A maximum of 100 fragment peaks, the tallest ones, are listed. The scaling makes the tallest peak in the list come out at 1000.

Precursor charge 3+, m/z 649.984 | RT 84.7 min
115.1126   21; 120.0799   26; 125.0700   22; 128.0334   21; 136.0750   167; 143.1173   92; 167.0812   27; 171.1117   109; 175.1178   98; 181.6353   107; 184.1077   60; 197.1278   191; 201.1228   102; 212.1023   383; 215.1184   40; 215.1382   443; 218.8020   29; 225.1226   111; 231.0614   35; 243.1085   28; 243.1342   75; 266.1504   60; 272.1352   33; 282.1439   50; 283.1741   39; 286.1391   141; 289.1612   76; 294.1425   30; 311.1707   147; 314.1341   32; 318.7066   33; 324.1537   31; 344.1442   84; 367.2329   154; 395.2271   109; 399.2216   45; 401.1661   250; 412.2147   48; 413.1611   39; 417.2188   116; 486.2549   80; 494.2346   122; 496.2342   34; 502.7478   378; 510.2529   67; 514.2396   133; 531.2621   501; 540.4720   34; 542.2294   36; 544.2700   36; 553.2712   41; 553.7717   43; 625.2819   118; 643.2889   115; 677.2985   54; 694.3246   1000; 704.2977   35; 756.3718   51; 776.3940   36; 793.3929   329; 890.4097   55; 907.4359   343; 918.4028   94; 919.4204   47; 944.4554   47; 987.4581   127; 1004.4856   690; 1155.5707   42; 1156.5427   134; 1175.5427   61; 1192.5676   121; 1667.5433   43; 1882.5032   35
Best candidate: EIGLDDISTPNVYNQNR (99%)
Mods: none
Formula: C82H130N24O31
Cleavages seen: 12 of 16
Observed mass: 1946.930 Da
Stretches of unproven order: E1-I2, G3-D6
Fragment assignments:
175.12	y1
289.16	y2
417.22	y3
531.26	y4
694.32	y5
793.39	y6
907.44	y7
1004.49	y8
502.75	y8++
553.27	y9++
1192.57	y10
243.13	b2
643.29	b6
756.37	b7
944.46	b9
272.14	y2-NH3
514.24	y4-NH3
677.30	y5-NH3
890.41	y7-NH3
987.46	y8-NH3
494.23	y8-NH3++
544.27	y9-H2O++
1175.54	y10-NH3
225.12	b2-H2O
282.14	b3-H2O
395.23	b4-H2O
510.25	b5-H2O
625.28	b6-H2O
215.14	a2
143.12	internal IG-CO
171.11	internal IG
184.11	internal PN-CO
201.12	internal IS
212.10	internal PN
231.06	internal DD
243.11	internal NQ
286.14	internal GLD
311.17	internal PNV
344.14	internal LDD
399.22	internal IGLD
401.17	internal GLDD
412.21	internal TPNV
136.08	imm. Y
553.77	y9++ M+1

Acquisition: Material from Arabidopsis thaliana was analysed. Sample details: genotype: DCS2 overexpression (YFP tag); treatment: immunoprecipitation bait DCS2 (YFP tag). Protease used: trypsin. MS/MS on Orbitrap Fusion, fragmentation by HCD.